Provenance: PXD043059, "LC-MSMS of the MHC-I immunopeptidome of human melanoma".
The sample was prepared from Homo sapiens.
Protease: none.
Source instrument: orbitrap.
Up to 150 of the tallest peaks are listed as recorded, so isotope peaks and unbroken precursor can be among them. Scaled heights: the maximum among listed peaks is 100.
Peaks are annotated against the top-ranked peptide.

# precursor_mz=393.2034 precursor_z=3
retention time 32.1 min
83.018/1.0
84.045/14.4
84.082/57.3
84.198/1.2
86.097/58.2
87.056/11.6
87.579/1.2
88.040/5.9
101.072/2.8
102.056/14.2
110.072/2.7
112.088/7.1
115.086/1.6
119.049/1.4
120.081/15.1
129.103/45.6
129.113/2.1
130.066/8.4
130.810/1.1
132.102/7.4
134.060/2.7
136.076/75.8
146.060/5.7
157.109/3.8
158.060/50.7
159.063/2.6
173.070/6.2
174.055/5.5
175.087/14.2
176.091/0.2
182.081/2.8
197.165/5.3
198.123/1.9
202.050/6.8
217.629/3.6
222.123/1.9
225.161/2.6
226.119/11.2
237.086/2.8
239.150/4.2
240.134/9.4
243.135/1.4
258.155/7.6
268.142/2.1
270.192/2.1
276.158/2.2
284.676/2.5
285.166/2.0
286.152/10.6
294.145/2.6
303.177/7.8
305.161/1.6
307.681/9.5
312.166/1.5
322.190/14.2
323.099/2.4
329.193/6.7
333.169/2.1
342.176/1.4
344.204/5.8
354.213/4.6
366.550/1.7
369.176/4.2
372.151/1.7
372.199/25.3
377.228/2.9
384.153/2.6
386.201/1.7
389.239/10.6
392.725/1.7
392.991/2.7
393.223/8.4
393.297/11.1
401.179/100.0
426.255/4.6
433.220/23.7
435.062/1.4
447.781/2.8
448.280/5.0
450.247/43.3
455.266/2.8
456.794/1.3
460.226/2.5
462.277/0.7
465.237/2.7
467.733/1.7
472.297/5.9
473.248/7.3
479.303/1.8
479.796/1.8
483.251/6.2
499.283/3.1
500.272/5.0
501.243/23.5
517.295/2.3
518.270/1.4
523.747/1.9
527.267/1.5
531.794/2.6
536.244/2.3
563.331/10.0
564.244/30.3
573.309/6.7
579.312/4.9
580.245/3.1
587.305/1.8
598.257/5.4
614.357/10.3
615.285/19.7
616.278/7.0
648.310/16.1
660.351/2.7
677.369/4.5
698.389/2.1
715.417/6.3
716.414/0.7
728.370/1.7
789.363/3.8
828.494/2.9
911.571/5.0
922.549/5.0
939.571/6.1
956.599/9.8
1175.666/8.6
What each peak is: 132.102 is y1 +I | 389.239 is y3 +KE | 517.295 is y4 +Q | 614.357 is y5 +P | 307.681 is y5^2+ | 286.152 is b2 +RE | 401.179 is b3 +D | 564.244 is b4 +Y | 789.363 is b6 +PQ | 523.747 is b8^2+ +KE | 243.135 is y2-H2O | 499.283 is y4-H2O | 500.272 is y4-NH3 | 268.142 is b2-H2O | 384.153 is b3-NH3 | 129.113 is a1 | 258.155 is a2 | 536.244 is a4 | 354.213 is PQK internal | 386.201 is QKE internal | 84.045 is immonium E-H2O | 84.082 is immonium K-NH3 | 86.097 is immonium L/I | 88.040 is immonium D | 101.072 is immonium Q | 102.056 is immonium E | 112.088 is immonium R-NH3 | 136.076 is immonium Y
Candidates: {"REDYPQKEI": "90%"}
Modifications: none; Molecular formula: C51H80N14O18; Monoisotopic mass: 1176.5775 Da; Mass error: +9.2 ppm; Taxon: Homo sapiens; Observed mass: 1176.588 Da; Residues the ladder does not order: R1-E2, K7-E8